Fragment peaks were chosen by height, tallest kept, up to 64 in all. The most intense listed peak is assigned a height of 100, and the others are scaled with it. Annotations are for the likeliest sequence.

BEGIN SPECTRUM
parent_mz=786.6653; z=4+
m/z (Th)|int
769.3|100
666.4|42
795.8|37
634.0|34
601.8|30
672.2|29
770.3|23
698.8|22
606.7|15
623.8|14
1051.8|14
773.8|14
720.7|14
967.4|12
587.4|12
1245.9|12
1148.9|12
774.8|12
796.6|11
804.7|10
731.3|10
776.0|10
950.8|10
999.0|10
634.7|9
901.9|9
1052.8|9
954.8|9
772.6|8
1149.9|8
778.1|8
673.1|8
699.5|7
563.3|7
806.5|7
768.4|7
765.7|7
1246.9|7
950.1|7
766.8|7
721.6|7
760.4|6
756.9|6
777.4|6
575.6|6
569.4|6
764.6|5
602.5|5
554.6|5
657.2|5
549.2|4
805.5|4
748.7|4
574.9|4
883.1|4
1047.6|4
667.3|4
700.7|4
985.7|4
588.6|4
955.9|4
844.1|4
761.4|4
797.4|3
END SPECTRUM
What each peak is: 954.8 [y9], 1051.8 [y10 +P], 1148.9 [y11 +P], 1245.9 [y12 +P], 623.8 [y12(2+)], 672.2 [y13(2+) +P], 720.7 [y14(2+) +P], 769.3 [y15(2+) +P], 967.4 [y19(2+)], 606.7 [b10(2+)], 804.7 [b14(2+)], 901.9 [b16(2+) +PP], 601.8 [b16(3+)], 634.0 [b17(3+) +P], 666.4 [b18(3+) +P], 698.8 [b19(3+) +P], 795.8 [b14-H2O(2+)], 955.9 [y9 M+1], 1052.8 [y10 M+1], 1149.9 [y11 M+1], 1246.9 [y12 M+1]
Sequence: RRPNFDRPGDTPPTPPPPPPPEPLSGQVK (highly likely, 90%)
Mods: none; Molecular formula: C141H219N41O41; Error: +0.3 ppm; Bonds covered: 8 of 28; Source protein: Macro domain-containing protein (SELMODRAFT_107247, D8S1X2); Protein positions: 6-34; Taxon: Selaginella moellendorffii; Neutral mass: 3142.632 Da; Order taken from the database: R1-D10, T11-T14, P21-K29

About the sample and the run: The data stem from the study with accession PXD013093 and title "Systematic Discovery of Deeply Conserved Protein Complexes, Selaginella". The material is from Selaginella moellendorffii. Sample conditions: run type: fraction series; material: green tissue; extract: native protein extract, size exclusion chromatography; fraction: SEC fraction 04. The peptides result from digestion with trypsin. Spectrometer: Orbitrap Fusion Lumos. The fragment scans are low resolution (about ±0.5 m/z).